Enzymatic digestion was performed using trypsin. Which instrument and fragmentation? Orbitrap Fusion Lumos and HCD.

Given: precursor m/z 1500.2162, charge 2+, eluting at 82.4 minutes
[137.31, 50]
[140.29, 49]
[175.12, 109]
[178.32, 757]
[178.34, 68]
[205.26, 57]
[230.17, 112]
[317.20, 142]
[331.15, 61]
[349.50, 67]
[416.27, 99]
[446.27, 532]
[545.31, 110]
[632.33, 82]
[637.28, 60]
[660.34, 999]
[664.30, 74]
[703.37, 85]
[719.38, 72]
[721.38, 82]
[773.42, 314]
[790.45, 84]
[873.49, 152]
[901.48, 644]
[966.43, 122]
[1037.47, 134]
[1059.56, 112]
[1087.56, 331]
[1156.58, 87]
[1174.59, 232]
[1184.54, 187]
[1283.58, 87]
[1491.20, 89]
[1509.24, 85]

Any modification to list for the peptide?
Yep: a TMT 6/10/11-plex tag on the N-terminus and carbamidomethylation on C18.

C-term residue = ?
The residue is arginine (R).

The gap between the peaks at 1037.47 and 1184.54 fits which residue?
Delta = 147.07; match: phenylalanine (F) (residue mass 147.07).

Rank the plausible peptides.
1. [TMT6plex]-SVEDLQWSPTENTVFASC[Carbamidomethyl]SADASIR [0.99]

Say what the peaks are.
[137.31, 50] ?
[140.29, 49] ?
[175.12, 109] y1
[178.32, 757] ?
[178.34, 68] ?
[205.26, 57] ?
[230.17, 112] whole tag
[317.20, 142] b1
[331.15, 61] ?
[349.50, 67] ?
[416.27, 99] b2
[446.27, 532] y4
[545.31, 110] b3
[632.33, 82] y6
[637.28, 60] ?
[660.34, 999] b4
[664.30, 74] ?
[703.37, 85] ?
[719.38, 72] ?
[721.38, 82] ?
[773.42, 314] b5
[790.45, 84] ?
[873.49, 152] a6
[901.48, 644] b6
[966.43, 122] y9
[1037.47, 134] y10
[1059.56, 112] a7
[1087.56, 331] b7
[1156.58, 87] b8-H2O
[1174.59, 232] b8
[1184.54, 187] y11
[1283.58, 87] y23-H2O^2
[1491.20, 89] precursor-H2O^2
[1509.24, 85] ?